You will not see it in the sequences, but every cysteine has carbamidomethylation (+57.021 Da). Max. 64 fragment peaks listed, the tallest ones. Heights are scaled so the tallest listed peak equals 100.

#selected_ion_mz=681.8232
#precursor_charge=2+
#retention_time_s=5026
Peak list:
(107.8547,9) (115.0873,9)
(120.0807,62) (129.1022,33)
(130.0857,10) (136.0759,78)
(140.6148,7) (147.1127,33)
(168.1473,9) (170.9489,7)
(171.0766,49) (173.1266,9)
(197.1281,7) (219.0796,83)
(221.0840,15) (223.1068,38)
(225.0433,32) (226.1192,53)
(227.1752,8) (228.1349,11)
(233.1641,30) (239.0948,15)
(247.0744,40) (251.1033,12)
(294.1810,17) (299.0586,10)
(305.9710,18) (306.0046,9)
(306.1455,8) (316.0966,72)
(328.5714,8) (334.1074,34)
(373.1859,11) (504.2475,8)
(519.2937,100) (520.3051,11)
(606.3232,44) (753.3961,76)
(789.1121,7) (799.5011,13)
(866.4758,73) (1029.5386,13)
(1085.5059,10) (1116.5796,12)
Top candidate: DMSYIFSPQFK (confidence 99%)
Modifications: none; Molecular formula: C64H91N13O18S; Matched intensity: 74%; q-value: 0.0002; Source protein: Adenylosuccinate lyase (purB, Q18BJ9); Protein positions: 21-31; Protein's organism: Clostridioides difficile; Order not shown by the fragments: D1-M2, P8-Q9
Labelled peaks: 120.0807 is immonium F, 129.1022 is y1-H2O, 130.0857 is y1-NH3, 136.0759 is immonium Y, 147.1127 is y1, 219.0796 is a2, 223.1068 is int(SY-CO), 226.1192 is int(PQ), 247.0744 is b2, 251.1033 is int(SY), 294.1810 is y2, 316.0966 is b3-H2O, 334.1074 is b3, 373.1859 is int(PQF), 519.2937 is y4, 606.3232 is y5, 753.3961 is y6, 866.4758 is y7, 1029.5386 is y8, 1116.5796 is y9

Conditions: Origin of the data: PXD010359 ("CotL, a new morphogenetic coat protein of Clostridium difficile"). The specimen is from Clostridioides difficile 630. Sample details: strain: 630; material: spores; extract: total spore proteins, urea 8 M. The digest was prepared with trypsin. Instrument = Q Exactive HF; fragmentation = HCD.